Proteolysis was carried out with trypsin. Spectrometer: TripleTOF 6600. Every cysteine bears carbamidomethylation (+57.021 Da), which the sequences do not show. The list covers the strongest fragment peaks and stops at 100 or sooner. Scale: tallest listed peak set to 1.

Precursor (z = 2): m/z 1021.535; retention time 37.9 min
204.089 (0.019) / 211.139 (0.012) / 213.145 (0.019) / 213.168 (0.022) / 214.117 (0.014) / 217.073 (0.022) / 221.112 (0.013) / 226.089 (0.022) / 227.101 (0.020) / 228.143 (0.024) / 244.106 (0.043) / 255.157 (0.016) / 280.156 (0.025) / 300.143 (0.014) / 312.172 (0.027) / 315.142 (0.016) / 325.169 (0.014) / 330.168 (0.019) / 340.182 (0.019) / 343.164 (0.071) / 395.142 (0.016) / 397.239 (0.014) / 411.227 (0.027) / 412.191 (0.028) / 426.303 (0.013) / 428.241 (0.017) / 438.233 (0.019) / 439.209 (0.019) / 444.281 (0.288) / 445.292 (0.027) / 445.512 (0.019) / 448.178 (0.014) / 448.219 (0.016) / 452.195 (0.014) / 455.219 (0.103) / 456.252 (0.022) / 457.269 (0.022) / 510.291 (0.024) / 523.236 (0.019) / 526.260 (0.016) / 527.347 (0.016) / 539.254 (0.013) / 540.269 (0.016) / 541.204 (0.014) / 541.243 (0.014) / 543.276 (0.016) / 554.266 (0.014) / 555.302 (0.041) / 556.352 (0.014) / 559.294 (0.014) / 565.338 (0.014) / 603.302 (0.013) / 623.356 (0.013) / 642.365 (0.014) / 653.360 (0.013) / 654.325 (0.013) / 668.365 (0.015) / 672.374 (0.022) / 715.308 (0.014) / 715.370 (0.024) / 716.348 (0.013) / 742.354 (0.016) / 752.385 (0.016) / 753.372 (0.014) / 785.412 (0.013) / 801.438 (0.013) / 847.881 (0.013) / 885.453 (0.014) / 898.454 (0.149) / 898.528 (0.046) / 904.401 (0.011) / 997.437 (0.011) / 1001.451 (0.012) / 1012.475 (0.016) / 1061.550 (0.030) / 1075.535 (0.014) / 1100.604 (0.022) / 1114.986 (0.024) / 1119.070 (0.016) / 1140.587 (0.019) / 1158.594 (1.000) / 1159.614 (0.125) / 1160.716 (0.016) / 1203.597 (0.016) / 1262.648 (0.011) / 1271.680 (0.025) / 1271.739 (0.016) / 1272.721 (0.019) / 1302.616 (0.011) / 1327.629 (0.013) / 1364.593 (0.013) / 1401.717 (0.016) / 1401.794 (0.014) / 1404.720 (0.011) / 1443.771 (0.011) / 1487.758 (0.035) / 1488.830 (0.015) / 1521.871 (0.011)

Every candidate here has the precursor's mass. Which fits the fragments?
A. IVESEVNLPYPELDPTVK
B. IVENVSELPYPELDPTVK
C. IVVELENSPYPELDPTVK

The answer is B, IVENVSELPYPELDPTVK. Compare the matched b and y ions: 9 for A, 13 for B and 8 for C.

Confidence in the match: 0.99
Annotated peaks: [(444.28, "y4"), (559.29, "y5"), (672.37, "y6"), (801.44, "y7"), (898.45, "y8"), (1061.55, "y9"), (1158.59, "y10"), (1271.68, "y11"), (1487.76, "y13"), (213.17, "b2"), (456.25, "b4"), (555.30, "b5"), (642.37, "b6"), (1140.59, "y10-H2O"), (785.41, "y14-NH3++"), (438.23, "b4-H2O"), (439.21, "b4-NH3"), (753.37, "b7-H2O"), (211.14, "internal LP"), (214.12, "internal NV"), (227.10, "internal PE"), (330.17, "internal SEL"), (340.18, "internal ELP"), (343.16, "internal VEN"), (455.22, "internal PELD"), (445.29, "y4 13C"), (1159.61, "y10 13C")]